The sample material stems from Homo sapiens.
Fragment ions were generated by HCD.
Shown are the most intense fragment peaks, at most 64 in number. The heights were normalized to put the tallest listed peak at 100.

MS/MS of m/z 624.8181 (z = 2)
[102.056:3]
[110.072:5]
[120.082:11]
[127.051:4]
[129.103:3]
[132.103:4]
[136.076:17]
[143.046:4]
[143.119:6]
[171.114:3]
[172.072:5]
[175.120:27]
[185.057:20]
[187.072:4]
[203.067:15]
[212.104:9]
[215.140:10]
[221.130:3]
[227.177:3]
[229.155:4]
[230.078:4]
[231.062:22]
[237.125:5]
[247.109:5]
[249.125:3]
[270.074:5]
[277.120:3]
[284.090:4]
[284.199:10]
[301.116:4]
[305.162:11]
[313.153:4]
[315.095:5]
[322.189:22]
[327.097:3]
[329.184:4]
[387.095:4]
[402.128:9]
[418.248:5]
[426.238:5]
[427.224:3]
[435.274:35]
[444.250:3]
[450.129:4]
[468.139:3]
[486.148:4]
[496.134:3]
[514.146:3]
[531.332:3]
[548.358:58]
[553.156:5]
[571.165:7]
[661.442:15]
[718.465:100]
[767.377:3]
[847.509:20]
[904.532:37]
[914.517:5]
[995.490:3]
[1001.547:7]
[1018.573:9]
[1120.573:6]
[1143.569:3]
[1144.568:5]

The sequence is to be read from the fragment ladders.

Precursor m/z = 624.8181, charge = 2+, neutral mass = 1247.622 Da.

Beginning at water plus a proton (19.018), read the y ions from the C-terminus:
y1 175.120: +156.102 = R
y2 322.189: +147.069 = F
y3 435.274: +113.085 = L/I
y4 548.358: +113.084 = L/I
y5 661.442: +113.084 = L/I
y6 718.465: +57.023 = G
y7 847.509: +129.044 = E
y8 904.532: +57.023 = G
y9 1018.573: +114.041 = N
From the final y ion to the full peptide (MH+): 230.06 = maybe D + D

b-ion ladder, read starting at the N-terminus, from a single proton (1.007):
b2 231.062: +230.055 = maybe D + D
b4 402.128: +171.066 = a gap that may be G + N (this step gives no order)

What the steps support is [230.055 Da]NGEGLLLFR; they leave the rest open. Any L could be I.

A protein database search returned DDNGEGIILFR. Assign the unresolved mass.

The gap of 230.055 is DD, calculated 230.054.
Whole peptide: calculated 1247.615 Da, measured 1247.622.

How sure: 99%
Ion assignments:
y(1)	175.12
y(2)	322.19
y(3)	435.27
y(4)	548.36
y(5)	661.44
y(6)	718.47
y(7)	847.51
y(8)	904.53
y(9)	1018.57
b(2)	231.06
b(4)	402.13
y(2)-NH3	305.16
y(3)-NH3	418.25
y(4)-NH3	531.33
y(9)-NH3	1001.55
b(3)-H2O	327.10
b(5)-NH3	514.15
b(6)-NH3	571.17
a(2)	203.07
int. GI-CO	143.12
int. GI	171.11
int. NG	172.07
int. GE	187.07
int. II	227.18
int. DN	230.08
int. GII	284.20
int. NGE	301.12
immonium E	102.06
immonium F	120.08